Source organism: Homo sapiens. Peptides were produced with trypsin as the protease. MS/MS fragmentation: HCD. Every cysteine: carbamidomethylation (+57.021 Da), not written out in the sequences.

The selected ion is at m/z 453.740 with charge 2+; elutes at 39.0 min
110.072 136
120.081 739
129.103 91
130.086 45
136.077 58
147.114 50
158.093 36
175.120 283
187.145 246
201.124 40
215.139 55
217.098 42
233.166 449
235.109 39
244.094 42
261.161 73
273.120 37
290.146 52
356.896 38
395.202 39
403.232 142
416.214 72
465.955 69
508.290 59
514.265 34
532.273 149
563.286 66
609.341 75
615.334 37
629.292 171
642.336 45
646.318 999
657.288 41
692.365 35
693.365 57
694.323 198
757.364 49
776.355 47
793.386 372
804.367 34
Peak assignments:
175.12,y1
290.15,y2
403.23,y3
532.27,y4
646.32,y5
793.39,y6
261.16,b2
158.09,y1-NH3
273.12,y2-NH3
514.27,y4-H2O
629.29,y5-NH3
776.36,y6-NH3
233.17,a2
244.09,internal-NE
120.08,immonium F
Proposed sequence: LFNELDR
Confidence: secure
Formula: C40H63N11O13
Calculated mass: 905.4607 Da
Explained intensity: 68%
Bonds covered: 6 of 6
From protein: Two pore channel protein 2 (TPCN2, Q8NHX9)
Protein's organism: Homo sapiens
Measured neutral mass: 905.465 Da